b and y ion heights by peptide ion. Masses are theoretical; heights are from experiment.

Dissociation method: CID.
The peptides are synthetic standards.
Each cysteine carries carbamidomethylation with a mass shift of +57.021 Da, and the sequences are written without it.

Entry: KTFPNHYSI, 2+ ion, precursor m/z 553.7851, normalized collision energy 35
m=219.134 i=12 <y2+>
m=230.150 i=3 <b2+>
m=363.190 i=15 <b6++>
m=365.680 i=1 <y6++>
m=377.218 i=10 <b3+>
m=382.197 i=8 <y3+>
m=439.214 i=3 <y7++>
m=444.722 i=40 <b7++>
m=474.271 i=7 <b4+>
m=488.238 i=100 <b8++>
m=489.738 i=2 <y8++>
m=519.256 i=8 <y4+>
m=588.314 i=5 <b5+>
m=633.299 i=3 <y5+>
m=725.373 i=39 <b6+>
m=730.352 i=35 <y6+>
m=877.420 i=21 <y7+>
m=888.436 i=20 <b7+>
m=975.468 i=2 <b8+>
m=978.468 i=26 <y8+>

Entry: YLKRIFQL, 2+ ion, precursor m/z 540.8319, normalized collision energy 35
m=260.160 i=11 <y2+>
m=277.155 i=28 <b2+>
m=337.721 i=3 <b5++>
m=338.711 i=1 <y5++>
m=402.758 i=54 <y6++>
m=405.250 i=2 <b3+>
m=407.229 i=8 <y3+>
m=411.255 i=6 <b6++>
m=459.300 i=34 <y7++>
m=475.285 i=47 <b7++>
m=520.313 i=3 <y4+>
m=561.351 i=20 <b4+>
m=674.435 i=45 <b5+>
m=676.414 i=42 <y5+>
m=804.509 i=100 <y6+>
m=821.503 i=54 <b6+>
m=917.593 i=6 <y7+>
m=949.562 i=6 <b7+>

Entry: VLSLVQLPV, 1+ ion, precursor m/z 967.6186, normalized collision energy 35
m=413.276 i=1 <b4+>
m=456.282 i=1 <y4+>
m=512.344 i=3 <b5+>
m=555.350 i=1 <y5+>
m=640.403 i=13 <b6+>
m=753.487 i=100 <b7+>
m=755.466 i=2 <y7+>
m=850.540 i=3 <b8+>

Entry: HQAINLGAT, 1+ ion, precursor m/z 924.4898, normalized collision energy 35
m=266.125 i=3 <b2+>
m=337.162 i=5 <b3+>
m=450.246 i=20 <b4+>
m=475.251 i=2 <y5+>
m=564.289 i=24 <b5+>
m=588.335 i=2 <y6+>
m=659.372 i=9 <y7+>
m=677.373 i=66 <b6+>
m=734.394 i=23 <b7+>
m=787.431 i=15 <y8+>
m=805.432 i=100 <b8+>

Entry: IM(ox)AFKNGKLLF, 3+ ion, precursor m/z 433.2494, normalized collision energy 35
m=166.086 i=22 <y1+>
m=261.127 i=23 <b2+>
m=279.170 i=5 <y2+>
m=304.167 i=6 <b5++>
m=332.164 i=10 <b3+>
m=346.211 i=12 <y6++>
m=361.189 i=7 <b6++>
m=389.699 i=10 <b7++>
m=410.258 i=12 <y7++>
m=453.747 i=2 <b8++>
m=479.232 i=11 <b4+>
m=483.792 i=7 <y8++>
m=510.289 i=38 <b9++>
m=519.311 i=100 <y9++>
m=520.349 i=88 <y4+>
m=566.831 i=67 <b10++>
m=577.371 i=13 <y5+>
m=592.828 i=65 <y10++>
m=607.327 i=6 <b5+>
m=691.414 i=15 <y6+>
m=819.509 i=2 <y7+>

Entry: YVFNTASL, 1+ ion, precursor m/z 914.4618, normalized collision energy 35
m=391.219 i=1 <y4+>
m=410.207 i=3 <b3+>
m=505.262 i=10 <y5+>
m=524.250 i=12 <b4+>
m=625.298 i=38 <b5+>
m=652.330 i=45 <y6+>
m=696.335 i=100 <b6+>
m=783.367 i=50 <b7+>

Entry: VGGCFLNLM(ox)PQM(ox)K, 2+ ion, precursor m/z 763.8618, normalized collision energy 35
m=294.148 i=4 <y2+>
m=374.149 i=2 <b4+>
m=422.207 i=2 <y3+>
m=519.260 i=100 <y4+>
m=521.218 i=5 <b5+>
m=634.302 i=13 <b6+>
m=657.306 i=2 <y10++>
m=666.295 i=37 <y5+>
m=685.817 i=5 <y11++>
m=714.328 i=4 <y12++>
m=748.345 i=5 <b7+>
m=779.379 i=15 <y6+>
m=861.429 i=10 <b8+>
m=893.422 i=37 <y7+>
m=1006.506 i=16 <y8+>
m=1008.464 i=38 <b9+>
m=1153.574 i=9 <y9+>
m=1233.575 i=2 <b11+>
m=1380.611 i=3 <b12+>

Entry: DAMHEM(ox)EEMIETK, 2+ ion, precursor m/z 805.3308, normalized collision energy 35
m=248.160 i=15 <y2+>
m=375.689 i=1 <y6++>
m=377.203 i=14 <y3+>
m=455.171 i=14 <b4+>
m=490.287 i=11 <y4+>
m=495.171 i=2 <b8++>
m=560.691 i=3 <b9++>
m=578.249 i=3 <y9++>
m=584.213 i=25 <b5+>
m=617.233 i=2 <b10++>
m=621.328 i=22 <y5+>
m=646.779 i=100 <y10++>
m=681.754 i=3 <b11++>
m=712.299 i=48 <y11++>
m=731.249 i=8 <b6+>
m=732.278 i=9 <b12++>
m=747.817 i=57 <y12++>
m=750.370 i=16 <y6+>
m=860.291 i=13 <b7+>
m=879.413 i=13 <y7+>
m=989.334 i=21 <b8+>
m=1026.448 i=25 <y8+>
m=1120.374 i=35 <b9+>
m=1155.491 i=45 <y9+>
m=1233.458 i=34 <b10+>
m=1292.550 i=14 <y10+>
m=1362.501 i=42 <b11+>
m=1463.549 i=10 <b12+>

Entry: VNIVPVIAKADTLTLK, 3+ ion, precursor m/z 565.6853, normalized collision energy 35
m=214.119 i=12 <b2+>
m=327.203 i=8 <b3+>
m=381.224 i=9 <y7++>
m=426.271 i=3 <b4+>
m=480.790 i=1 <y9++>
m=635.392 i=44 <y12++>
m=684.927 i=60 <y13++>
m=735.476 i=1 <b7+>
m=741.469 i=100 <y14++>
m=761.440 i=1 <y7+>
m=798.490 i=25 <y15++>

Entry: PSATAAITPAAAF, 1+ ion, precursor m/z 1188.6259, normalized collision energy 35
m=357.177 i=2 <b4+>
m=428.214 i=5 <b5+>
m=476.250 i=15 <y5+>
m=499.251 i=20 <b6+>
m=577.298 i=27 <y6+>
m=612.335 i=28 <b7+>
m=690.382 i=4 <y7+>
m=713.383 i=75 <b8+>
m=761.419 i=4 <y8+>
m=810.436 i=5 <b9+>
m=832.456 i=3 <y9+>
m=881.473 i=18 <b10+>
m=933.504 i=2 <y10+>
m=952.510 i=62 <b11+>
m=1004.541 i=1 <y11+>
m=1023.547 i=100 <b12+>

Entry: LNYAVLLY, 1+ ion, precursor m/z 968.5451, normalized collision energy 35
m=391.198 i=3 <b3+>
m=462.235 i=5 <b4+>
m=507.318 i=2 <y4+>
m=561.303 i=22 <b5+>
m=578.355 i=3 <y5+>
m=674.387 i=53 <b6+>
m=741.418 i=7 <y6+>
m=787.471 i=100 <b7+>

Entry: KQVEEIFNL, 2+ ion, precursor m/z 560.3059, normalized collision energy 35
m=246.145 i=38 <y2+>
m=257.161 i=2 <b2+>
m=356.229 i=16 <b3+>
m=393.213 i=57 <y3+>
m=437.737 i=15 <b7++>
m=485.272 i=24 <b4+>
m=494.759 i=75 <b8++>
m=506.297 i=25 <y4+>
m=614.314 i=32 <b5+>
m=635.340 i=15 <y5+>
m=727.398 i=100 <b6+>
m=764.383 i=12 <y6+>
m=863.451 i=5 <y7+>
m=874.467 i=87 <b7+>
m=988.510 i=29 <b8+>